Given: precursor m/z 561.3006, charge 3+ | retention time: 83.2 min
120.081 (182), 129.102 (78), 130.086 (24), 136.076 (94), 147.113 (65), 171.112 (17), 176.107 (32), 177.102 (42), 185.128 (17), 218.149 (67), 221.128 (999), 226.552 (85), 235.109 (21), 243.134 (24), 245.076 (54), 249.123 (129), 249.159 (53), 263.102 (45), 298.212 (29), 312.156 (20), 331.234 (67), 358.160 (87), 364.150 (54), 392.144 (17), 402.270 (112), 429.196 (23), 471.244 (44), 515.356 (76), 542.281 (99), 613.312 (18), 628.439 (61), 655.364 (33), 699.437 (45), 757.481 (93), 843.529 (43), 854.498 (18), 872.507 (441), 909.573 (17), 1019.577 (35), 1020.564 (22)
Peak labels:
120.081: immonium F
129.102: y1-18
130.086: y1-17
136.076: immonium Y
147.113: y1
699.437: y6
909.573: y8
Interpretation: M(ox)DFLSYPLPDVLKK - possible, 60%
Likely interfering peptide: TFDELIALAK [z=2] - y2 218.149, b2 249.123, y3 331.234, b3 364.150, y4 402.270, y5 515.356, y6 628.439, y7 757.481, y8 872.507, y9 1019.577

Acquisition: The sample material stems from Fervidobacterium pennivorans DSM 9078. Enzymatic digestion was performed using trypsin. Data acquired on Orbitrap Exploris 480.